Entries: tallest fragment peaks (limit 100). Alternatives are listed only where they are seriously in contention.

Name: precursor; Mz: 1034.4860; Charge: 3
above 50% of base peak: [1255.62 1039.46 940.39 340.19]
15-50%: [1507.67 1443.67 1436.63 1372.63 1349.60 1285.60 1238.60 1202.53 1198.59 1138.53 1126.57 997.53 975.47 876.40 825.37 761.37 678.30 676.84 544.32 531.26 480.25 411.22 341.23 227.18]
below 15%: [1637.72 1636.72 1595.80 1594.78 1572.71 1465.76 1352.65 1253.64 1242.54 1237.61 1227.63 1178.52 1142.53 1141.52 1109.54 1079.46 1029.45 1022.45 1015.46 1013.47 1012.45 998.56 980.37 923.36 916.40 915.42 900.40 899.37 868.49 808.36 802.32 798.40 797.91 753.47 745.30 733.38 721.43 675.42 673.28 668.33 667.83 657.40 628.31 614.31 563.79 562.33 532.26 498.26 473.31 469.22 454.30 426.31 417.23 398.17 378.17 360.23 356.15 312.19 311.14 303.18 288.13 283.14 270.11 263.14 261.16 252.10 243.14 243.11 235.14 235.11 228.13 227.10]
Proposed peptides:
1. LLNIK(cam)NDEEEPLEASFYVDFM(ox)NNQR (moderate, 70%)
2. something else (very low, 30%)
Precursor neutral mass: 3100.436 Da
Assigned peaks: {"1255.62": "b10", "340.19": "int EPL", "940.39": "y7", "1039.46": "y8", "1202.53": "y9", "1138.53": "y9-CH4SO", "876.40": "y7-CH4SO", "825.37": "y6", "975.47": "y8-CH4SO", "411.22": "int PLEA", "761.37": "y6-CH4SO", "1126.57": "b9", "676.84": "b11^2", "1436.63": "y11", "531.26": "y4", "1372.63": "y11-CH4SO", "1349.60": "y10", "227.18": "b2", "1285.60": "y10-CH4SO", "678.30": "y5", "1238.60": "b10-NH3", "1507.67": "y12", "1443.67": "y12-CH4SO", "997.53": "b8", "303.18": "y2", "628.31": "b10^2", "283.14": "int FY-CO", "235.14": "int YV-CO", "868.49": "b7", "614.31": "y5-CH4SO", "417.23": "y3", "454.30": "b4", "426.31": "a4", "798.40": "b13^2+i", "243.14": "int LE", "235.11": "int SF", "263.14": "int YV", "1465.76": "b12", "498.26": "int PLEAS", "311.14": "int FY", "1237.61": "b10-H2O", "733.38": "b12^2", "398.17": "int SFY", "797.91": "b13^2", "1637.72": "y13+i", "227.10": "int EP", "753.47": "b6", "228.13": "int LN", "1572.71": "y13-CH4SO", "563.79": "b9^2", "356.15": "int EEP", "915.42": "y15-NH3^2", "378.17": "int YVD", "1109.54": "b9-NH3", "1636.72": "y13", "243.11": "int NQ", "668.33": "b11-H2O^2+i", "1227.63": "a10", "667.83": "b11-H2O^2"}

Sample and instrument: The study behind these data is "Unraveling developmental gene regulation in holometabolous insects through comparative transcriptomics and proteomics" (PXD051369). Organism: Bombyx mori. Experimental condition: material: whole animal; time: egg, freshly laid (white); stage: egg. Digestion: trypsin. The instrument in this experiment was Orbitrap Exploris 480; ions were fragmented by HCD.